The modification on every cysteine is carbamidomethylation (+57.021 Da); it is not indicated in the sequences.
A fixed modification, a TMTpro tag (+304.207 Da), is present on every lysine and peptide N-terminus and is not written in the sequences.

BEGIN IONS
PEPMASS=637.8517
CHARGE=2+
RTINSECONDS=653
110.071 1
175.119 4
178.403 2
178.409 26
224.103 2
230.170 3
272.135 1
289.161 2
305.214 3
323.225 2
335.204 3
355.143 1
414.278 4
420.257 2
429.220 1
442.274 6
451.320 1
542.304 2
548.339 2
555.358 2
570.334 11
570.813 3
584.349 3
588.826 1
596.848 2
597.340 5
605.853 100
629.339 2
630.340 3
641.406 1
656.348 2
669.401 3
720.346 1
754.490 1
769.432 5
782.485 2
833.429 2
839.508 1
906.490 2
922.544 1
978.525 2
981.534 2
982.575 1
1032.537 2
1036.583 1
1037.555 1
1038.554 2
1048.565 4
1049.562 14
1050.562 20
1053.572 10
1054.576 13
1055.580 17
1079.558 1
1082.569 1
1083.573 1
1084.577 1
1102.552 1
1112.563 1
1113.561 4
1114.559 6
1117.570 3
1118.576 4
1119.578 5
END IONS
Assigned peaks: y1 (175.119), y2 (289.161), y6 (720.346), y7 (833.429), b1 (442.274), b2 (555.358), b3 (669.401), b4 (782.485), b5 (839.508), b5^2+ (420.257), y2-NH3 (272.135), y4-CH4SO (429.220), y5-CH4SO (542.304), y6-CH4SO (656.348), y7-CH4SO (769.432), b6-CH4SO (922.544), b7-CH4SO (1036.583), b7-H2O (1082.569), a1 (414.278), a3 (641.406), a4 (754.490), p-CH4SO^2+ (605.853), p-NH3^2+ (629.339), imm(H) (110.071), intact tag (305.214), b7-H2O isotope (1083.573), b7-H2O 2nd isotope (1084.577)
Possible peptides:
#1 HLNLGM[Oxidation]NR (90%)
Theoretical neutral mass: 1273.6886 Da
Explained intensity: 45%
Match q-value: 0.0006
Organism: Homo sapiens
Order taken from the database: none

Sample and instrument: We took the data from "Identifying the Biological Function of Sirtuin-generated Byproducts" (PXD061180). The analysed material came from Homo sapiens. Experimental condition: strain: HCT116; material: cell lysate; extract: soluble fraction after 48-58 °C heat gradient; multiplexed treatments: water control, O-acetyl-ADP-ribose, ADP-ribose, nicotinamide, NAD, AMP (1 mM each). The peptides come from proteins digested with trypsin. The fragmentation method was HCD, and the measurements were made on Orbitrap Fusion Lumos.